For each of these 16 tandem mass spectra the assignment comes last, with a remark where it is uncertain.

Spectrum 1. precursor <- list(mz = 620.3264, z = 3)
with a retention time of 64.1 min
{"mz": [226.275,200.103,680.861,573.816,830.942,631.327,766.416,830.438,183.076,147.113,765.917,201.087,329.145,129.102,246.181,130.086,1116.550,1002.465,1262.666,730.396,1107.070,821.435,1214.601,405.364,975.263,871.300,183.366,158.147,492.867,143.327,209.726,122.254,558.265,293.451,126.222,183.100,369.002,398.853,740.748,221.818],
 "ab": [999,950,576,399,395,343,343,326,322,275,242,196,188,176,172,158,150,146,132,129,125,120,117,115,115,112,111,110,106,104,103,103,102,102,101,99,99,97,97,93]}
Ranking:
- AQEAVVN(deam)GRPFSENLVK (98%)
Order not shown by the fragments: A1-Q2, G8-L15
Peaks accounted for: y1-H2O+ = 129.102 | y1-NH3+ = 130.086 | y1+ = 147.113 | b2-NH3+ = 183.076 | b2+ = 200.103 | internal EA = 201.087 | y2+ = 246.181 | b3+ = 329.145 | y10++ = 573.816 | y11++ = 631.327 | y12++ = 680.861 | y13++ = 730.396 | y14++ = 765.917 | y14++ 13C = 766.416 | y15-H2O++ = 821.435 | y15++ = 830.438 | y15++ 13C = 830.942

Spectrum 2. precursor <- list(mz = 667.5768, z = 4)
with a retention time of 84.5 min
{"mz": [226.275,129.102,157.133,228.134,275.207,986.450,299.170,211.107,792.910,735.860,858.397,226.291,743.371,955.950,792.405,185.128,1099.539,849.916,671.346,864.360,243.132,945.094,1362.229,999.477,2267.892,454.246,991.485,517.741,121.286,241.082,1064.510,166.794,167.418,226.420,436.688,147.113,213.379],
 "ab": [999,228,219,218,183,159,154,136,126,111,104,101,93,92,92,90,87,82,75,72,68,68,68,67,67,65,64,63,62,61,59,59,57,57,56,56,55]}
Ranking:
- VQALEEANNDLENKIQDW(kyn)YDKK (85%)
Order not shown by the fragments: V1-Q2, L4-E6, A7-N9, N13-K14, W18-D20
Peaks accounted for: y1-H2O+ = 129.102 | y1+ = 147.113 | b2-NH3+ = 211.107 | b2+ = 228.134 | y2+ = 275.207 | b3+ = 299.170 | y10++ = 671.346 | y11++ = 735.860 | y5+ = 743.371 | y12++ = 792.405 | y12++ 13C = 792.910 | y13++ = 849.916 | y6+ = 858.397 | y7+ = 986.450 | y16++ = 999.477 | y8+ = 1099.539

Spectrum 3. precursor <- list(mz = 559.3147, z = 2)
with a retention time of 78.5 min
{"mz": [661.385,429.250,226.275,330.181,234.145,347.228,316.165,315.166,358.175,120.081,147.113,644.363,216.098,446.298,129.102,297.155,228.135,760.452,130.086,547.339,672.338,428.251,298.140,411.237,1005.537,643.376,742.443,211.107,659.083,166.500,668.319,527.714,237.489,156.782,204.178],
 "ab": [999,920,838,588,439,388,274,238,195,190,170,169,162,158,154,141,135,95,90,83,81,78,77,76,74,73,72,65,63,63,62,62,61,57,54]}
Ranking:
- LN(-nh3)FVNTVLSK (40%)
Peaks accounted for: F immonium = 120.081 | y1-H2O+ = 129.102 | y1-NH3+ = 130.086 | y1+ = 147.113 | b2+ = 211.107 | internal NT = 216.098 | y2+ = 234.145 | internal VNT-H2O = 297.155 | internal VNT = 315.166 | a3+ = 330.181 | y3+ = 347.228 | b3+ = 358.175 | internal NTVL = 428.251 | y4+ = 446.298 | y5+ = 547.339 | y6-H2O+ = 643.376 | y6-NH3+ = 644.363 | y6+ = 661.385 | b6+ = 672.338 | y7-H2O+ = 742.443 | y7+ = 760.452

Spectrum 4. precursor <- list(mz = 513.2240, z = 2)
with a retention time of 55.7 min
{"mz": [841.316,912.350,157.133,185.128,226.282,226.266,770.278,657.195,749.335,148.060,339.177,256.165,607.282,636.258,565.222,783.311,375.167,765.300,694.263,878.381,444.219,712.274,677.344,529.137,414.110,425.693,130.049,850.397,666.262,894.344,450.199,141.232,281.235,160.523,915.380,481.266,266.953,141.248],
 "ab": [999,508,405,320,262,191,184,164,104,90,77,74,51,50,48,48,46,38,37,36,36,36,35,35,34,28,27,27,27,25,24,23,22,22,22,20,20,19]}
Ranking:
- LAALQDDEE, carrying a sodium ion in place of a proton (+21.982 Da) at an undetermined site (90%)
Peaks accounted for: y1-H2O+ = 130.049 | y1+ = 148.060 | a2+ = 157.133 | b2+ = 185.128 | b3+ = 256.165 | y3+ = 414.110 | y4+ = 529.137 | y5+ = 657.195 | b7+ = 749.335 | y6+ = 770.278 | y7+ = 841.316 | b8+ = 878.381 | y8-H2O+ = 894.344 | y8+ = 912.350

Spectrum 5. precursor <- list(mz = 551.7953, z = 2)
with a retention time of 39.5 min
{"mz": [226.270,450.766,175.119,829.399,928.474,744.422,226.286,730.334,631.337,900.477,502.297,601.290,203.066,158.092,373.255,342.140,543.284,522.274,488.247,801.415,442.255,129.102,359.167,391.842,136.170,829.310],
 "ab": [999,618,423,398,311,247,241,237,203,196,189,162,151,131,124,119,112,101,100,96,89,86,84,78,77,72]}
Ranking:
- SDRLEEVVR (99%)
Order not shown by the fragments: S1-D2
Peaks accounted for: y1-NH3+ = 158.092 | y1+ = 175.119 | b2+ = 203.066 | b3-NH3+ = 342.140 | b3+ = 359.167 | y3+ = 373.255 | y7-NH3++ = 442.255 | y7++ = 450.766 | y4+ = 502.297 | p-NH3++ = 543.284 | b5+ = 601.290 | y5+ = 631.337 | b6+ = 730.334 | y6+ = 744.422 | b7+ = 829.399 | a8+ = 900.477 | b8+ = 928.474

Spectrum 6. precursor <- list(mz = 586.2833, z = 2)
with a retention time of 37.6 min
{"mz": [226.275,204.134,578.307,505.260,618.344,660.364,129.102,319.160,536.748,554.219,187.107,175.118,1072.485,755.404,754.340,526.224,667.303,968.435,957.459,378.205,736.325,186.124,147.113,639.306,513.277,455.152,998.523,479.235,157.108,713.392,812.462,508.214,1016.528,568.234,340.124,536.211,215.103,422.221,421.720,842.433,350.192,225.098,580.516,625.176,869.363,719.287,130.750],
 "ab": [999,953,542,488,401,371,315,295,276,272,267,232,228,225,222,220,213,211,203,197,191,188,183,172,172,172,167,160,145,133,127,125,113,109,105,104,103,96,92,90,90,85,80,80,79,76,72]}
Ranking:
- VDDSHISVDGK (99%)
Order not shown by the fragments: none
Peaks accounted for: y1-H2O+ = 129.102 | y1+ = 147.113 | y2-H2O+ = 186.124 | a2+ = 187.107 | y2+ = 204.134 | b2+ = 215.103 | internal SH = 225.098 | y3+ = 319.160 | internal DSH = 340.124 | y7++ = 378.205 | y8++ = 421.720 | y8++ 13C = 422.221 | internal DDSH = 455.152 | y9++ = 479.235 | y5+ = 505.260 | a5+ = 526.224 | b5-H2O+ = 536.211 | y10++ = 536.748 | b5+ = 554.219 | y6+ = 618.344 | a6+ = 639.306 | b6+ = 667.303 | b7-H2O+ = 736.325 | b7+ = 754.340 | y7+ = 755.404 | y8+ = 842.433 | y9+ = 957.459 | b9+ = 968.435 | y10+ = 1072.485

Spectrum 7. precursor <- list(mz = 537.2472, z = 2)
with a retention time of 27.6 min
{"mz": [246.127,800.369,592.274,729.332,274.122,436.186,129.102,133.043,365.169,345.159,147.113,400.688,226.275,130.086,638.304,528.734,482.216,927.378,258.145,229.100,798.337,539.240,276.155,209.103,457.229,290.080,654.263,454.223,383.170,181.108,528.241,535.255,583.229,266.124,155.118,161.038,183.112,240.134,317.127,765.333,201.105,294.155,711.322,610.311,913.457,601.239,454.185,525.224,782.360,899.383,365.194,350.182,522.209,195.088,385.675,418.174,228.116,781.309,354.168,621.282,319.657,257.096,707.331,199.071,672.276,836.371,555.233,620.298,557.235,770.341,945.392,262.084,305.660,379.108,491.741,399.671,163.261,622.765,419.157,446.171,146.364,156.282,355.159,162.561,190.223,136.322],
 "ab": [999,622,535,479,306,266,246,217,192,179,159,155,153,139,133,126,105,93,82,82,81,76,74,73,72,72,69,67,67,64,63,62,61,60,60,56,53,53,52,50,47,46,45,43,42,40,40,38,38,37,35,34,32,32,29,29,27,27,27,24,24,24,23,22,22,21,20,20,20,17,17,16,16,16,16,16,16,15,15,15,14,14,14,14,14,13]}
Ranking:
- C(cam)LAHGVC(cam)EK (99%)
Order not shown by the fragments: none
Peaks accounted for: y1-H2O+ = 129.102 | y1-NH3+ = 130.086 | a1+ = 133.043 | y1+ = 147.113 | internal AH-CO = 181.108 | internal HG = 195.088 | internal AH = 209.103 | a2+ = 246.127 | y2-H2O+ = 258.145 | internal C(cam)E-CO = 262.084 | internal AHG = 266.124 | b2+ = 274.122 | y2+ = 276.155 | internal C(cam)E = 290.080 | internal HGV = 294.155 | internal GVC(cam) = 317.127 | b6++ = 319.657 | b3+ = 345.159 | y6++ = 365.169 | internal AHGV = 365.194 | b7++ = 399.671 | y7++ = 400.688 | y3-H2O+ = 418.174 | y3-NH3+ = 419.157 | y3+ = 436.186 | internal GVC(cam)E = 446.171 | internal HGVC(cam) = 454.185 | a4+ = 454.223 | y8++ = 457.229 | b4+ = 482.216 | p-H2O++ = 528.241 | p-NH3++ = 528.734 | y4+ = 535.255 | b5+ = 539.240 | y5+ = 592.274 | a6+ = 610.311 | b6-H2O+ = 620.298 | b6+ = 638.304 | y6-H2O+ = 711.322 | y6+ = 729.332 | a7+ = 770.341 | y7-H2O+ = 782.360 | b7+ = 798.337 | y7+ = 800.369 | a8+ = 899.383 | y8+ = 913.457 | b8+ = 927.378

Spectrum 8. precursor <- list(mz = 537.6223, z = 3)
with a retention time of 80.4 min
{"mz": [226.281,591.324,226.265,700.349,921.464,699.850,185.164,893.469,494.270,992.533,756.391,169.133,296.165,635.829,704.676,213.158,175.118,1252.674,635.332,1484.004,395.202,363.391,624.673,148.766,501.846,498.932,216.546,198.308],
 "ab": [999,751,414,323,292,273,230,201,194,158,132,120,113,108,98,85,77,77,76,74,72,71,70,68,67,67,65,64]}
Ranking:
- VLEQLTSQVPVYGR + a sodium ion in place of a proton (+21.982 Da) (site open) (90%)
Peaks accounted for: y1+ = 175.118 | a2+ = 185.164 | b2+ = 213.158 | y5++ = 296.165 | y3+ = 395.202 | y4+ = 494.270 | y5+ = 591.324 | y12++ = 699.850 | y12++ 13C = 700.349 | y13++ = 756.391 | a8+ = 893.469 | b8+ = 921.464

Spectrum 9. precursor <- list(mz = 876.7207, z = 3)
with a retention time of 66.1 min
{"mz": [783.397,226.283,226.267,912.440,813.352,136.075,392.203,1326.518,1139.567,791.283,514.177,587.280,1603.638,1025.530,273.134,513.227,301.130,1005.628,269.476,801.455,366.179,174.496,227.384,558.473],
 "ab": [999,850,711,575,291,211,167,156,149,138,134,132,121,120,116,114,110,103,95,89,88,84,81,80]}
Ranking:
- HYPGQTEPDGEDYNIEPVEEGPR (90%)
Order not shown by the fragments: H1-Y2, P3-E7, P8-D12, P17-V18, E19-R23
Peaks accounted for: Y immonium = 136.075 | a2+ = 273.134 | b2+ = 301.130 | y7++ = 392.203 | internal PGQTE = 513.227 | internal PDGED = 514.177 | y5+ = 587.280 | y7+ = 783.397 | b7+ = 813.352 | y8+ = 912.440 | y9+ = 1025.530 | y10+ = 1139.567 | b12+ = 1326.518 | b14+ = 1603.638

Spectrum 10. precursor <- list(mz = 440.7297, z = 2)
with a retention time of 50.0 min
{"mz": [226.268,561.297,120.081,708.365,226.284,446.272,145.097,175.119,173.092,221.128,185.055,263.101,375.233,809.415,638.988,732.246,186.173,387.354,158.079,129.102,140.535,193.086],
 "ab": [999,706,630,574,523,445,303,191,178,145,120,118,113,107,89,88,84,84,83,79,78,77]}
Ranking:
- ATFN(deam)ALSR (99%)
Order not shown by the fragments: L6-S7
Peaks accounted for: F immonium = 120.081 | a2+ = 145.097 | b2+ = 173.092 | y1+ = 175.119 | internal FN(deam) = 263.101 | y3+ = 375.233 | y4+ = 446.272 | y5+ = 561.297 | y6+ = 708.365 | y7+ = 809.415

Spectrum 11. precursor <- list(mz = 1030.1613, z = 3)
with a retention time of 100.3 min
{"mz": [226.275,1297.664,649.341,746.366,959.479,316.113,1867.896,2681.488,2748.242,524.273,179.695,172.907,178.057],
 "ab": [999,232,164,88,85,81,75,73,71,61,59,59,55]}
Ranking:
- EDAYSSN(deam)GLIAEANAGNLPQINVAEGEVNK (40%)
- EDAYSSNGLIAEANAGN(deam)LPQINVAEGEVNK (10%)
- EDAYSSNGLIAEAN(deam)AGNLPQINVAEGEVNK (10%)
Peaks accounted for, taking the likeliest candidate: b3+ = 316.113 | y12++ = 649.341 | y7+ = 746.366 | y9+ = 959.479 | y12+ = 1297.664

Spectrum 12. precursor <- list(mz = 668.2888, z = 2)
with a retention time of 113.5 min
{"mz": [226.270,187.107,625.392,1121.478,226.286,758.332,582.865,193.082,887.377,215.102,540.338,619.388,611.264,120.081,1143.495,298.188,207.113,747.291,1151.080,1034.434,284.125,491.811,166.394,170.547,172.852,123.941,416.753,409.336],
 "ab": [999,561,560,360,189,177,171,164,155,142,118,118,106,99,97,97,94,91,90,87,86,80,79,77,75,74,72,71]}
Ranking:
- DVSFEFPVAESS with a sodium ion in place of a proton (+21.982 Da); the site is not settled (90%)
Peaks accounted for: F immonium = 120.081 | a2+ = 187.107 | y2+ = 193.082 | b2+ = 215.102 | b3-H2O+ = 284.125 | y6+ = 611.264 | y7+ = 758.332 | y8+ = 887.377 | y9+ = 1034.434 | y10+ = 1121.478 | b10+ = 1143.495

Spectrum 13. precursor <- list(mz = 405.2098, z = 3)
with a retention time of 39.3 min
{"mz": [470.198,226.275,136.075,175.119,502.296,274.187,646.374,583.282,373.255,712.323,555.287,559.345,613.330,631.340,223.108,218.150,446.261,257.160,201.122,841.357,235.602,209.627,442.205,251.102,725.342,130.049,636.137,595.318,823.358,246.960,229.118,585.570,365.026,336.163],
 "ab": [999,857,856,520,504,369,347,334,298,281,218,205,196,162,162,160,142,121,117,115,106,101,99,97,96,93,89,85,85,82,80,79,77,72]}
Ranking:
- ES(-h2o)DRLEEVVR (30%)
- ESD(-h2o)RLEEVVR (25%)
- E(-h2o)SDRLEEVVR (15%)
- ESDRLE(-h2o)EVVR (15%)
Peaks accounted for, taking the likeliest candidate: y1+ = 175.119 | internal EV-CO = 201.122 | internal EV = 229.118 | b4++ = 235.602 | y2-NH3+ = 257.160 | y2+ = 274.187 | y3+ = 373.255 | a4+ = 442.205 | b4+ = 470.198 | y4+ = 502.296 | a5+ = 555.287 | b5+ = 583.282 | y5-H2O+ = 613.330 | y5+ = 631.340 | b6+ = 712.323 | b7-H2O+ = 823.358

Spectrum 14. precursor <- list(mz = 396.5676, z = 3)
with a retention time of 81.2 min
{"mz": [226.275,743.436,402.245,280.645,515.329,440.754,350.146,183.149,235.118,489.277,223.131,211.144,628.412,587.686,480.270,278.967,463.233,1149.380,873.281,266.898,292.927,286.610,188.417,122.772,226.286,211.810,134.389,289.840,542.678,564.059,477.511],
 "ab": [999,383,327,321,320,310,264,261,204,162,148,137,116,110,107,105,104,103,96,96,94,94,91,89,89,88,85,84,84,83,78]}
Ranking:
- PLPHDLLLNR (99%)
Order not shown by the fragments: P1-L2, L8-R10
Peaks accounted for: a2+ = 183.149 | b2+ = 211.144 | b4++ = 223.131 | internal PH = 235.118 | b5++ = 280.645 | internal PHD = 350.146 | y3+ = 402.245 | y7++ = 440.754 | y8-H2O++ = 480.270 | y8++ = 489.277 | y4+ = 515.329 | y5+ = 628.412 | y6+ = 743.436

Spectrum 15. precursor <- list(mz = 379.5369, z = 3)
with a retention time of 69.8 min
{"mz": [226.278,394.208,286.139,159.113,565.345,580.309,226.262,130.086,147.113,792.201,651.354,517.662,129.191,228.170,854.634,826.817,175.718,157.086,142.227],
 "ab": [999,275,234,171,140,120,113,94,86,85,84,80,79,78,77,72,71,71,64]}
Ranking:
- LGDLSASVGW(kyn)K (90%)
Order not shown by the fragments: L1-D3, L4-A6, S7-V8, G9-W10
Peaks accounted for: y1-NH3+ = 130.086 | y1+ = 147.113 | b3+ = 286.139 | y3+ = 394.208 | y5+ = 580.309

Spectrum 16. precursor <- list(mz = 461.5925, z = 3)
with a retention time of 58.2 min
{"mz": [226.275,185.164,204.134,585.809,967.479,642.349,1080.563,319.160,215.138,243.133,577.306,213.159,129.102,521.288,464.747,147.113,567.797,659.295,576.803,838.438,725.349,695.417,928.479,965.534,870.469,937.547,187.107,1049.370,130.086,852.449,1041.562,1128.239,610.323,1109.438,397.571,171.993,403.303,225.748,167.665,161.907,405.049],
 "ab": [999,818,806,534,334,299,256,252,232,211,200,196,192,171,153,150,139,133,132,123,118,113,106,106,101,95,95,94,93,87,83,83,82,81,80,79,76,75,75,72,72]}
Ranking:
- VLELLRPNEN(deam)GK (99%)
Order not shown by the fragments: L5-R6, P7-E9
Peaks accounted for: y1-H2O+ = 129.102 | y1-NH3+ = 130.086 | y1+ = 147.113 | a2+ = 185.164 | y2-NH3+ = 187.107 | y2+ = 204.134 | b2+ = 213.159 | internal LE-CO = 215.138 | internal LE = 243.133 | y3+ = 319.160 | y8++ = 464.747 | y9++ = 521.288 | y10-H2O++ = 576.803 | y10++ = 585.809 | b11-NH3++ = 610.323 | y11++ = 642.349 | y6+ = 659.295 | y8+ = 928.479 | y9+ = 1041.562

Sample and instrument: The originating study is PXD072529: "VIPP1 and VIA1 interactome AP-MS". Species listed for the study: Synechocystis sp. PCC 6803 and Chlamydomonas reinhardtii. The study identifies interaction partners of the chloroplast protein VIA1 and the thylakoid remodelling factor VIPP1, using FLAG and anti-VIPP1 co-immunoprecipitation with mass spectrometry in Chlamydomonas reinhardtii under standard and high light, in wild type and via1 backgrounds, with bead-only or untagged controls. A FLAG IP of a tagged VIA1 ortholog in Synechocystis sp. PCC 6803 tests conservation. The proteins were cleaved with trypsin. MS2 fragmentation method: HCD.